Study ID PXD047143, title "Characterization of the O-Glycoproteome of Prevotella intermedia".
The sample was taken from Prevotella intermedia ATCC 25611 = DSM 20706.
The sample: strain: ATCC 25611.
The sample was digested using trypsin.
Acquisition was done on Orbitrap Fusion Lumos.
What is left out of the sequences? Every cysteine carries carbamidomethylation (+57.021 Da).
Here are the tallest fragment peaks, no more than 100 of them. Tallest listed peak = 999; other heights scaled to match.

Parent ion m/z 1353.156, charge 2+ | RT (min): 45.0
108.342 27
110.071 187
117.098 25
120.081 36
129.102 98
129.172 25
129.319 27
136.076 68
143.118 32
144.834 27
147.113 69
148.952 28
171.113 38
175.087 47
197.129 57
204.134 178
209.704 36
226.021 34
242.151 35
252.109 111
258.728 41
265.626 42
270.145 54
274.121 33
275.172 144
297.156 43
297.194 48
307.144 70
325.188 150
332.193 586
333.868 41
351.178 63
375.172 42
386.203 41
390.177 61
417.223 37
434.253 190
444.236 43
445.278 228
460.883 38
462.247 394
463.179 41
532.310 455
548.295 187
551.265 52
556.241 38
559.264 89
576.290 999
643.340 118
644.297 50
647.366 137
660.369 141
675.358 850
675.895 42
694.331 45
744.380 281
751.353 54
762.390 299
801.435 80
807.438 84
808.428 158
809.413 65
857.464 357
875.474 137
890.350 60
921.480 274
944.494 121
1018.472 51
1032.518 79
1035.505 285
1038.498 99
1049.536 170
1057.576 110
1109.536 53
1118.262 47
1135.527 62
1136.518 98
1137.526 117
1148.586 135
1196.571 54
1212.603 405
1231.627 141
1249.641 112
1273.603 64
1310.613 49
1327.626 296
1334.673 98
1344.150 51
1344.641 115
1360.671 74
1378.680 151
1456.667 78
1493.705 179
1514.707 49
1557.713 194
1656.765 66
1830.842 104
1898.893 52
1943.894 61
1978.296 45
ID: [Delta:H(2)C(2)]-LGQHNVSLCITEDYQNFQSLGAGK, good, 90%
Modified residues: an acetaldehyde adduct on the N-terminus | Cleavages seen: 22 of 23 | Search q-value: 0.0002 | Stretches of unproven order: L1-G2
Annotation:
  147.113 y1
  204.134 y2
  275.172 y3
  332.193 y4
  445.278 y5
  532.310 y6
  660.369 y7
  807.438 y8
  921.480 y9
  1049.536 y10
  1212.603 y11
  1327.626 y12
  1456.667 y13
  1557.713 y14
  1830.842 y16
  197.129 b2
  325.188 b3
  462.247 b4
  576.290 b5
  675.358 b6
  762.390 b7
  875.474 b8
  1035.505 b9
  1148.586 b10
  1249.641 b11
  1378.680 b12
  1493.705 b13
  1656.765 b14
  129.102 y1-H2O
  643.340 y7-NH3
  1032.518 y10-NH3
  1310.613 y12-NH3
  444.236 b4-H2O
  559.264 b5-NH3
  744.380 b7-H2O
  857.464 b8-H2O
  1018.472 b9-NH3
  1231.627 b11-H2O
  1360.671 b12-H2O
  297.194 a3
  434.253 a4
  548.295 a5
  647.366 a6
  1344.150 prec-H2O²⁺
  1344.641 prec-NH3²⁺
  143.118 int LG-CO
  171.113 int LG
  242.151 int LGA
  252.109 int HN
  274.121 int LC
  351.178 int HNV
  375.172 int CIT
  386.203 int QSLG
  390.177 int QNF
  110.071 immonium H
  120.081 immonium F
  136.076 immonium Y